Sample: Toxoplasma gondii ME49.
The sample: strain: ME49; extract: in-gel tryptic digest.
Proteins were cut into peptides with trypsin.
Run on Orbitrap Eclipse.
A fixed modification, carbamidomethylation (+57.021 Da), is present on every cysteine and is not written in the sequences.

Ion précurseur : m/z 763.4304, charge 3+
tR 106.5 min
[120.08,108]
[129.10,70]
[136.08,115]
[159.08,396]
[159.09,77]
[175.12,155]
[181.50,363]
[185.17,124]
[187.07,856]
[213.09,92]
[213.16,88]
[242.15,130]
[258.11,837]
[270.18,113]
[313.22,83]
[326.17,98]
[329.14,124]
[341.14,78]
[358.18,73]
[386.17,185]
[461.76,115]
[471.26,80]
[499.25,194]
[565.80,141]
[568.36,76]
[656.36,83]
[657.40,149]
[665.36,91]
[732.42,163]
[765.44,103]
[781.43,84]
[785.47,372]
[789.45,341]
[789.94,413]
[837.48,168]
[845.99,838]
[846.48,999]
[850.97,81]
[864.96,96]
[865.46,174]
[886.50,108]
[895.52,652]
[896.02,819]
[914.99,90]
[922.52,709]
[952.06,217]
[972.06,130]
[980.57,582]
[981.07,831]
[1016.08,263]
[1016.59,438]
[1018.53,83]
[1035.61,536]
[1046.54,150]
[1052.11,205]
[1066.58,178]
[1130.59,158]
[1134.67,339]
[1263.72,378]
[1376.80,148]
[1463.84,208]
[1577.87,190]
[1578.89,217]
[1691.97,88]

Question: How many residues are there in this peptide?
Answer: It has 21 residues.

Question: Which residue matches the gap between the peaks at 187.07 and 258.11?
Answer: They sit 71.04 apart, and that matches alanine (A) (residue mass 71.04).

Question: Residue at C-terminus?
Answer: Arginine, written R.

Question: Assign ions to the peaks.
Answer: 175.12 y1 +R; 657.40 y5; 785.47 y6 +Q; 922.52 y7 +H; 461.76 y7++; 1035.61 y8 +L; 1134.67 y9 +V; 1263.72 y10 +E; 1376.80 y11 +L; 1463.84 y12 +S; 732.42 y12++; 1577.87 y13 +N; 789.45 y13++; 845.99 y14++ +L; 895.52 y15++ +V; 952.06 y16++ +L; 980.57 y17++ +G; 1016.08 y18++ +A; 187.07 b2 +DA; 258.11 b3 +A; 329.14 b4 +A; 386.17 b5 +G; 499.25 b6 +L; 837.48 y14-NH3++; 972.06 y17-NH3++; 159.08 a2; 358.18 a5; 471.26 a6; 185.17 int LV-CO; 213.16 int LV; 242.15 int QL; 270.18 int GLV; 789.94 y13++ isotope; 846.48 y14++ isotope; 896.02 y15++ isotope; 981.07 y17++ isotope; 1016.59 y18++ isotope

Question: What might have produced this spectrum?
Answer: DAAAGLVLNSLEVLHQQQLLR
Match confidence: 99%
Close rivals: none

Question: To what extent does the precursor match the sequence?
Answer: The calculated value is m/z 763.4289, and the resulting error is +2.0 ppm.

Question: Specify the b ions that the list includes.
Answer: b2, b3, b4, b5 and b6.

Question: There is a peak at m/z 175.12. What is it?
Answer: At m/z 175.12 the ion is y1, which denotes the last residue (R), charge 1+.

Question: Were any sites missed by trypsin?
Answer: None were missed.